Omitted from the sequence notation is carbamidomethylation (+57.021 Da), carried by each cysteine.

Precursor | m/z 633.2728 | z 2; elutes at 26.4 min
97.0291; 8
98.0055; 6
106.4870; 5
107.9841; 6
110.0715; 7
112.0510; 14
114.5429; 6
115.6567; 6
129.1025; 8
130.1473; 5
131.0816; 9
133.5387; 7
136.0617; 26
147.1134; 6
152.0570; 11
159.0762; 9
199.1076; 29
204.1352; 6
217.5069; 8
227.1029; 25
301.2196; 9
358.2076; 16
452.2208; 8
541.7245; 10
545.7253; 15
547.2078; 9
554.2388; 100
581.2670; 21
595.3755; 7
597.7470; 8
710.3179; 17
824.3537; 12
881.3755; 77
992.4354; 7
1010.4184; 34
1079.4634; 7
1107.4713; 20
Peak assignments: y3+ 452.2208 | y4+ 581.2670 | y6+ 824.3537 | y7+ 881.3755 | y8+ 1010.4184 | y9+ 1107.4713 | y9++ 554.2388 | b2+ 159.0762 | y9-NH3++ 545.7253 | a2+ 131.0816 | internal PE-CO 199.1076 | internal PE 227.1029
First choice: ASPEGNEEYNR
Confidence in the match: 99%
PTMs: none; Molecular formula: C51H76N16O22; Precursor mass error: -0.8 ppm; Backbone bonds with an ion: 6 of 10; From protein: OmpA-like domain-containing protein (PBR_0492, D8DSZ8); Residues: 267-277; Precursor neutral mass: 1264.531 Da; Peptide ends: one end was not made by the enzyme; Residues the ladder does not order: A1-S2, N6-E7, Y9-R11

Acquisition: The sample comes from Segatella baroniae B14. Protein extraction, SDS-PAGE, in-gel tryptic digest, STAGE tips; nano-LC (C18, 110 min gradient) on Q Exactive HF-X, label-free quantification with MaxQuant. Sample details: strain: B14; material: cells; medium: M2-B. The sample was digested using trypsin. Fragment ions were generated by HCD.